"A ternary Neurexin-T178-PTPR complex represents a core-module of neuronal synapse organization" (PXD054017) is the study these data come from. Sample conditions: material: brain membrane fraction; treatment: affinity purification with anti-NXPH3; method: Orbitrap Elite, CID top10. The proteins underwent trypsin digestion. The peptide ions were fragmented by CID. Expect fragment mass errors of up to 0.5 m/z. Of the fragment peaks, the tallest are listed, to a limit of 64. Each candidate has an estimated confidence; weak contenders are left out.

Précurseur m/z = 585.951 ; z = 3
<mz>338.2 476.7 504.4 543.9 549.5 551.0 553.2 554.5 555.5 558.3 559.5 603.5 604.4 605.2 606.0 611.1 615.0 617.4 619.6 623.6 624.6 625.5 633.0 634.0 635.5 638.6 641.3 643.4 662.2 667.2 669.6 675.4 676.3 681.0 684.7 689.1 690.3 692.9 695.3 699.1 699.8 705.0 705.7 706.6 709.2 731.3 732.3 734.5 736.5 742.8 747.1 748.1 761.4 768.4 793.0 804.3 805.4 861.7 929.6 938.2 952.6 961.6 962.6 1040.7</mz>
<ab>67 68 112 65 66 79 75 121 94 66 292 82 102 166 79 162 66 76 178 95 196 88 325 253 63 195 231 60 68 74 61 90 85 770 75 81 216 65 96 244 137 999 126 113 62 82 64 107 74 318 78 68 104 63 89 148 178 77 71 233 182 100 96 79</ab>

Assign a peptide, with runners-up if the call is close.
1. VVC[Carbamidomethyl]VYIAFYSTDYR [99%]

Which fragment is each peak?
y5	641.3
b8	952.6
b7	805.4
y6	804.3
y11^2+	699.8
y4	554.5
b6	734.5
y2	338.2
b9^2+	558.3
b9-H2O^2+	549.5
b11-H2O^2+	643.4